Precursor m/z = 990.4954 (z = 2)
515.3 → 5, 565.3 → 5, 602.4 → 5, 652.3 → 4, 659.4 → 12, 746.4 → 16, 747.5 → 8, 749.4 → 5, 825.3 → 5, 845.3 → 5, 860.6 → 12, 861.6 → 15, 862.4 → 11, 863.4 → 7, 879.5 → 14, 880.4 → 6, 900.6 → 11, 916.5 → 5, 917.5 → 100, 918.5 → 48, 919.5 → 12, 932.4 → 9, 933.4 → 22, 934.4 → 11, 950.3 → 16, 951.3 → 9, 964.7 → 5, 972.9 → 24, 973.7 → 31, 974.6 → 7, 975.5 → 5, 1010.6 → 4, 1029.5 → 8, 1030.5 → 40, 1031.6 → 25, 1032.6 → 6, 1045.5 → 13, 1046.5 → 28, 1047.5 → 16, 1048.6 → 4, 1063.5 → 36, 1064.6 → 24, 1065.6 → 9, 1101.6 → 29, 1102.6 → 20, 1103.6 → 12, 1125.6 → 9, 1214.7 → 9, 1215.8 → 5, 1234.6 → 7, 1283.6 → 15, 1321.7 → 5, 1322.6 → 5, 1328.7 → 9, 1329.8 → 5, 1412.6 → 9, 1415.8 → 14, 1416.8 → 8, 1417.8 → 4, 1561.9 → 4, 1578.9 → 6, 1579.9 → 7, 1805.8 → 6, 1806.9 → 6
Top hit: NTDAYSNLAIGNSGSNLLR
How sure: 99%
Mods: none; Calculated monoisotopic mass: 1978.9708 Da; Explained intensity: 70%; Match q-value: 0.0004; Stretches of unproven order: N1-A4, N16-L18
Explained peaks: 515.3 = y4+, 565.3 = b5+, 602.4 = y5+, 652.3 = b6+, 659.4 = y6+, 746.4 = y7+, 747.5 = y7+ isotope, 749.4 = b7-NH3+, 860.6 = y8+, 879.5 = b8+, 880.4 = b8+ isotope, 917.5 = y9+, 918.5 = y9+ isotope, 932.4 = b9-H2O+, 933.4 = b9-NH3+, 934.4 = b9-NH3+ isotope, 950.3 = b9+, 951.3 = b9+ isotope, 1030.5 = y10+, 1031.6 = y10+ isotope, 1045.5 = b10-H2O+, 1046.5 = b10-NH3+, 1047.5 = b10-NH3+ isotope, 1063.5 = b10+, 1064.6 = b10+ isotope, 1101.6 = y11+, 1214.7 = y12+, 1215.8 = y12+ isotope, 1234.6 = b12+, 1321.7 = b13+, 1322.6 = b13+ isotope, 1328.7 = y13+, 1329.8 = y13+ isotope, 1415.8 = y14+, 1416.8 = y14+ isotope, 1578.9 = y15+, 1805.8 = b18+, 1806.9 = b18+ isotope

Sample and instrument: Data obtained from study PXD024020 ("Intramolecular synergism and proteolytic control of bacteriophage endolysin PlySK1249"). The study covers Streptococcus agalactiae FSL S3-026 and Streptococcus dysgalactiae subsp. equisimilis SK1249. For digestion, trypsin was used. Low-resolution MS/MS; allow 0.5 m/z on fragment masses.